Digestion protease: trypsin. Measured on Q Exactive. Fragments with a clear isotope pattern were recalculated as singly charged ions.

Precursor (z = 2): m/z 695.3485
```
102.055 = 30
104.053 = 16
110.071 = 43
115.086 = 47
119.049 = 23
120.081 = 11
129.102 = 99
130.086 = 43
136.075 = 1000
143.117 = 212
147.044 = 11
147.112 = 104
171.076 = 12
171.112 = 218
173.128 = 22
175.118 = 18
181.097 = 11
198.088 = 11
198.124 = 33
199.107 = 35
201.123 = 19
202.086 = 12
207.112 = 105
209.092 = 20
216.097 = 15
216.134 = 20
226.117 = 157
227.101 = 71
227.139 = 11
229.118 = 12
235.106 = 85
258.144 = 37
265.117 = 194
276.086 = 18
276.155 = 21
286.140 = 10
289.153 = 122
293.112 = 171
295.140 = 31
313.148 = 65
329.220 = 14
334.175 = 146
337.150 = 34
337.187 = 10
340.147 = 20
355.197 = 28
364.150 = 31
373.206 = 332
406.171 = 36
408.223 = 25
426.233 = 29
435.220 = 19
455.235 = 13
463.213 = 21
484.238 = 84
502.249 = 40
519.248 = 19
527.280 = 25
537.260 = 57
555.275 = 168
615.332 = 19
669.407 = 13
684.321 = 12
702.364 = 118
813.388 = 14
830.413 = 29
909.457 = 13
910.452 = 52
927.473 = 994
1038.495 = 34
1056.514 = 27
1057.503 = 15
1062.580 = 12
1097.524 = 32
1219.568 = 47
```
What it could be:
1. VAYEPQSLEPEK [99%]
PTMs: none; Calculated mass: 1388.6824 Da; Bond coverage: 10 of 11; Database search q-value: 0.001; Measured neutral mass: 1388.682 Da; Order not shown by the fragments: V1-A2
Ions assigned:
147.112 → y1
276.155 → y2
373.206 → y3
502.249 → y4
615.332 → y5
702.364 → y6
830.413 → y7
927.473 → y8
1056.514 → y9
1219.568 → y10
171.112 → b2
334.175 → b3
463.213 → b4
129.102 → y1-H2O
130.086 → y1-NH3
258.144 → y2-H2O
355.197 → y3-H2O
484.238 → y4-H2O
813.388 → y7-NH3
909.457 → y8-H2O
910.452 → y8-NH3
455.235 → y8-H2O²⁺
143.117 → a2
435.220 → a4
173.128 → int. SL-CO
198.088 → int. QS-H2O
198.124 → int. PQ-CO
199.107 → int. EP-CO
201.123 → int. SL
207.112 → int. AY-CO
209.092 → int. EP-H2O
216.097 → int. QS
226.117 → int. PQ
227.101 → int. EP
235.106 → int. AY
265.117 → int. YE-CO
293.112 → int. YE
295.140 → int. PQS-H2O
313.148 → int. PQS
364.150 → int. AYE
426.233 → int. PQSL
555.275 → int. PQSLE
102.055 → E immonium
136.075 → Y immonium